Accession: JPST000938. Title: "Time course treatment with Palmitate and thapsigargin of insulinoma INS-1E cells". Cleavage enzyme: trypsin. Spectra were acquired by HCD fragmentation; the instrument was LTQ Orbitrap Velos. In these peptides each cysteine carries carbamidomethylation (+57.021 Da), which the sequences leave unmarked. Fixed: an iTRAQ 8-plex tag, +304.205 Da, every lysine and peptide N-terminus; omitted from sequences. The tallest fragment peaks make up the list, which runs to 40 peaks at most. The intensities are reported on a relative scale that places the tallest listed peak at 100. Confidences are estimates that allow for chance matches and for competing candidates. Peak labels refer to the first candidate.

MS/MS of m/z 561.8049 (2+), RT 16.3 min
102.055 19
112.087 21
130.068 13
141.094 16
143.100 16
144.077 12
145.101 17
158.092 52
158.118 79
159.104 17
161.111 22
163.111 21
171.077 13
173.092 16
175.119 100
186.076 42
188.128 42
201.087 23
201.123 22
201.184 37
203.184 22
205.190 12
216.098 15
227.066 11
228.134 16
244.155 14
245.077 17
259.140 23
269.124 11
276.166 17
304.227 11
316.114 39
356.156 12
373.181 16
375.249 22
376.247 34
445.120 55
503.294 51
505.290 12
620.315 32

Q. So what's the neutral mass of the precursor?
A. 1121.595 Da [(m/z − 1.00728) × 2].

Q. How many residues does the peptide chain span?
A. Length: 7 residues.

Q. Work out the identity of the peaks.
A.
mz,ion
175.119,y1
276.166,y2
503.294,y4
376.247,b1
505.290,b2
620.315,b3
158.092,y1-NH3
259.140,y2-NH3
373.181,y3-NH3
102.055,imm E
112.087,imm R-NH3

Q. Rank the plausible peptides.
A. AEDLNTR (confidence 0.99)

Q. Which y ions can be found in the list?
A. y1, y2 and y4.

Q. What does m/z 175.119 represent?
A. The ion observed at m/z 175.119 is y1. It represents the last residue (R), charge 1+.

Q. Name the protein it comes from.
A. Transmembrane emp24 domain-containing protein 7 (Tmed7, D3ZTX0, Rattus norvegicus), residues 181 to 187.

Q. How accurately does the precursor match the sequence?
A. The error is -2.8 ppm relative to the theoretical m/z of 561.8065.